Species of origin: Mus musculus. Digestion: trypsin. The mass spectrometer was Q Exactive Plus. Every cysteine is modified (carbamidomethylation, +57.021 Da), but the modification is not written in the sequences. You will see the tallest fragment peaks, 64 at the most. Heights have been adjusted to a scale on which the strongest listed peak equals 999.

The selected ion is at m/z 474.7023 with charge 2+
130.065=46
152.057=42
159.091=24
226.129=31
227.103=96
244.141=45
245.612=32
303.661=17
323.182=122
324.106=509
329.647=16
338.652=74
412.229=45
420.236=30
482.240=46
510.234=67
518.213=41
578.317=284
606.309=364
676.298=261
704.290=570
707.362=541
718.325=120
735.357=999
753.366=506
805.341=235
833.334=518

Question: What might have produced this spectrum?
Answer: RS(ph)PPWEP
Confidence: 0.99

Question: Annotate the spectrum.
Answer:
* 324.106 = b2
* 518.213 = b4
* 704.290 = b5
* 833.334 = b6
* 227.103 = y2-H2O
* 510.234 = y4-H2O
* 226.129 = b2-H3PO4
* 323.182 = b3-H3PO4
* 420.236 = b4-H3PO4
* 606.309 = b5-H3PO4
* 303.661 = b5-H3PO4 2+
* 735.357 = b6-H3PO4
* 676.298 = a5
* 805.341 = a6
* 159.091 = Imm-W

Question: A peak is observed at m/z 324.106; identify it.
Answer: Peak at m/z 324.106, assigned b2: the first 2 residues (RS), charge 1+.

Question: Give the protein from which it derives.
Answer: Set1/Ash2 histone methyltransferase complex subunit ASH2 (Ash2l, Q91X20), residues 617 to 623.

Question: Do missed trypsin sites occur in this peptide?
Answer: No cut occurred after R1, so the count is 1.